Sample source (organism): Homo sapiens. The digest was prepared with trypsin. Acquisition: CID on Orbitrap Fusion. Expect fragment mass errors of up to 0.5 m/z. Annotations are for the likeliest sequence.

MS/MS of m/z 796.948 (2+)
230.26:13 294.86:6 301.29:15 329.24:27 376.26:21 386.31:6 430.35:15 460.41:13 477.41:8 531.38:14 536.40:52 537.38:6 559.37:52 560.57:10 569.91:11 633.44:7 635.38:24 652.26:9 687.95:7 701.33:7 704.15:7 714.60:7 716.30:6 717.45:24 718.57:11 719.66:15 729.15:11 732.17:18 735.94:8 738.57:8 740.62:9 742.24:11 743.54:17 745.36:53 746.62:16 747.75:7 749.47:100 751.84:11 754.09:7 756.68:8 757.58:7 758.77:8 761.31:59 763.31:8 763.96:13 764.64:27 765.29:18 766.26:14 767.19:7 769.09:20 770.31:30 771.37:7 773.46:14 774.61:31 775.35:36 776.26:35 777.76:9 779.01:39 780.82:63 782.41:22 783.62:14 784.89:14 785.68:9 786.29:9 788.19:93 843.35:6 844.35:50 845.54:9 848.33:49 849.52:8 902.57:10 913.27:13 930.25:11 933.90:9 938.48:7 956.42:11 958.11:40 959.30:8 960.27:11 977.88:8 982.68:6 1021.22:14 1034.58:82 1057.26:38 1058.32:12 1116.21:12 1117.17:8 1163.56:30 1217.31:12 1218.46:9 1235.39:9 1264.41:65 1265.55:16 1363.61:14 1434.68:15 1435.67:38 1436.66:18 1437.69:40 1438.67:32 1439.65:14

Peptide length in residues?
The peptide has 9 residues.

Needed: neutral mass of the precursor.
Neutral mass = 2 × (m/z − 1.00728) = 1591.881 Da.

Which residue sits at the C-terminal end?
It is lysine (K).

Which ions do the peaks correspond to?
y1 = 376.26, y2 = 536.40, y3 = 635.38, y4 = 749.47, y5 = 848.33, y6 = 1034.58, y7 = 1163.56, y8 = 1264.41, b1 = 329.24, b2 = 430.35, b3 = 559.37, b4 = 745.36, b5 = 844.35, a1 = 301.29, a3 = 531.38, precursor-H2O^2 = 788.19, y2 isotope = 537.38, b5 isotope = 845.54, y5 isotope = 849.52, y8 isotope = 1265.55

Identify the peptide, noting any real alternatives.
(+229.16)-VTEWVNVC(+57.02)K(+229.16) (confidence 0.99)

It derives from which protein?
Protein Wnt-10b (WNT10B, O00744), residues 381 to 389.

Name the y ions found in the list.
y1, y2, y3, y4, y5, y6, y7 and y8.

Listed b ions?
b1, b2, b3, b4 and b5.

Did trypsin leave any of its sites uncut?
The peptide contains none.